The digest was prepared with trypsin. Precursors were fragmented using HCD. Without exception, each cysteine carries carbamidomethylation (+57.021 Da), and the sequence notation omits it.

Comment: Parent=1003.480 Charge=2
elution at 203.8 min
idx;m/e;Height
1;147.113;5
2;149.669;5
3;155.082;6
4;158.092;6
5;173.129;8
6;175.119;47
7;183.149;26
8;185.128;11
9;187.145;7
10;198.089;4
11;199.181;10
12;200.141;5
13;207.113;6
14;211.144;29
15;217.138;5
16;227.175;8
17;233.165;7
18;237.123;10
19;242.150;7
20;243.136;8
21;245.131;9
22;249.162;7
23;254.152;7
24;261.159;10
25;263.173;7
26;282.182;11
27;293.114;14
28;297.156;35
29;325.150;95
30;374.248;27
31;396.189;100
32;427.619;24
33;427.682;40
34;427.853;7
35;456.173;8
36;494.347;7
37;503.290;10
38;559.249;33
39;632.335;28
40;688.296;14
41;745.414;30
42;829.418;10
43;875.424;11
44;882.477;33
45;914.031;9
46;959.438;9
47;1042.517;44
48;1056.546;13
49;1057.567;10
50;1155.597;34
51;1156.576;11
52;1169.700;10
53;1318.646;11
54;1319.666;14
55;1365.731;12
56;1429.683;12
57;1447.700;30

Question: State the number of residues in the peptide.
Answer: It has 16 residues.

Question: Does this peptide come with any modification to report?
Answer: Yes, the peptide bears cyclisation to pyroglutamate on the N-terminus.

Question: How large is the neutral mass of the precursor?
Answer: The neutral mass is 2004.945 Da, from (m/z − 1.00728) × 2.

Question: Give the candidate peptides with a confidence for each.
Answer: [-17.0265]-QNVAYEYLCHLEEAKR - high, 99%

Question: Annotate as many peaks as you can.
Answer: y(1)-NH3 (158.092), y(1) (175.119), a(2) (198.089), int AK (200.141), int LE (243.136), int YE (293.114), a(3) (297.156), b(3) (325.150), y(3) (374.248), b(4) (396.189), int YEY (456.173), y(4) (503.290), b(5) (559.249), y(5) (632.335), b(6) (688.296), y(6) (745.414), y(7) (882.477), y(8) (1042.517), y(9) (1155.597), y(10) (1318.646), y(11)-H2O (1429.683), y(11) (1447.700)

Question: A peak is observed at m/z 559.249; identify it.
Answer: The identity of the m/z 559.249 peak is b(5): the first 5 residues (QNVAY), charge 1+.